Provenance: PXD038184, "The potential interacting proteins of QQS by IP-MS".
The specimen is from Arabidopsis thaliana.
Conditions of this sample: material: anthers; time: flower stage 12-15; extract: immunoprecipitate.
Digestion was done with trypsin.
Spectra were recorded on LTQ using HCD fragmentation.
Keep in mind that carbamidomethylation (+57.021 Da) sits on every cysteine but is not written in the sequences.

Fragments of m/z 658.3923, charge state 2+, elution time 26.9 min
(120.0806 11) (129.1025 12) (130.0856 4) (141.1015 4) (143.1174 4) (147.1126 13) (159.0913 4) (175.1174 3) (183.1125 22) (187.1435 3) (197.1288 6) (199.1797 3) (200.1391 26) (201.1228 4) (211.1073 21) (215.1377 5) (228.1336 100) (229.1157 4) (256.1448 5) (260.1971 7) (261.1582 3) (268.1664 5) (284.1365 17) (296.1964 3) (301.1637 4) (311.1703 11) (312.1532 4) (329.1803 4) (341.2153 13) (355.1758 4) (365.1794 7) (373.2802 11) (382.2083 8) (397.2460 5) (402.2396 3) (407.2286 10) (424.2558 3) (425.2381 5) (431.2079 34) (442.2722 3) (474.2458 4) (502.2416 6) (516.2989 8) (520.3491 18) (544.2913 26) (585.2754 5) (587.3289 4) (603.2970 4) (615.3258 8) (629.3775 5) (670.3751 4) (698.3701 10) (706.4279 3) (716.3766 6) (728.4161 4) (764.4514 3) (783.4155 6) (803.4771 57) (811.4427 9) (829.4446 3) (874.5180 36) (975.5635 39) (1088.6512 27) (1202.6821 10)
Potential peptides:
1. INLTAPWFLLK	99%
Chemical formula: C66H102N14O14
Mass error: +0.0 ppm
Backbone bonds with an ion: 10 of 10
Measured neutral mass: 1314.770 Da
Stretches of unproven order: none
Interpreted peaks: 120.0806: immonium F, 129.1025: y1-H2O, 130.0856: y1-NH3, 147.1126: y1, 159.0913: immonium W, 187.1435: int LT-CO, 197.1288: int LT-H2O, 200.1391: a2, 211.1073: b2-NH3, 215.1377: int LT, 228.1336: b2, 256.1448: int PW-CO, 260.1971: y2, 261.1582: int FL, 284.1365: int PW, 311.1703: int NLT-H2O, 329.1803: int NLT, 341.2153: b3, 355.1758: int APW, 373.2802: y3, 402.2396: y6++, 424.2558: b4-H2O, 425.2381: b4-NH3, 431.2079: int PWF, 502.2416: int APWF, 520.3491: y4, 544.2913: int PWFL, 706.4279: y5, 803.4771: y6, 874.5180: y7, 975.5635: y8, 1088.6512: y9, 1202.6821: y10